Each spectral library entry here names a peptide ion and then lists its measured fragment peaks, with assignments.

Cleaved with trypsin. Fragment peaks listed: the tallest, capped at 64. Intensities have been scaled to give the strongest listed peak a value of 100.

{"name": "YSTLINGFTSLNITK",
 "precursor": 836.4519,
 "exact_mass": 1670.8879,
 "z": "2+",
 "masses": [110.071, 120.080, 129.102, 133.061, 136.075, 147.105, 157.126, 159.088, 169.124, 171.088, 174.159, 183.149, 185.117, 187.138, 197.128, 199.177, 201.123, 201.135, 213.086, 215.138, 223.108, 227.159, 230.109, 233.111, 244.117, 248.161, 251.102, 263.139, 284.156, 316.128, 330.166, 334.139, 352.151, 419.222, 437.240, 447.223, 465.234, 475.287, 609.298, 637.297, 641.306, 647.325, 655.309, 665.296, 673.312, 683.304, 701.315, 711.296, 716.353, 719.319, 727.353, 729.306, 756.406, 772.420, 776.457, 818.389, 932.487, 980.539, 1077.551, 1094.584, 1207.668, 1371.677, 1389.669, 1389.676],
 "heights": [12, 16, 26, 4, 29, 12, 11, 6, 7, 6, 18, 4, 17, 13, 5, 12, 7, 4, 5, 12, 5, 10, 13, 10, 9, 7, 6, 10, 12, 10, 6, 34, 10, 5, 7, 21, 6, 8, 6, 7, 9, 9, 18, 8, 10, 82, 100, 23, 5, 13, 5, 12, 11, 7, 13, 7, 9, 24, 9, 58, 31, 7, 8, 11],
 "label": ["", "F immonium", "y_1-H2O", "", "Y immonium", "", "", "", "", "", "", "", "", "", "", "", "", "", "", "", "a_2", "", "", "", "", "y_2", "b_2", "", "", "", "", "b_3-H2O", "b_3", "", "a_4", "b_4-H2O", "b_4", "y_4", "", "", "", "", "", "", "", "", "", "", "", "", "", "", "", "", "y_7", "", "", "y_9", "y_10-NH3", "y_10", "y_11", "", "", ""]}
How sure: 0.99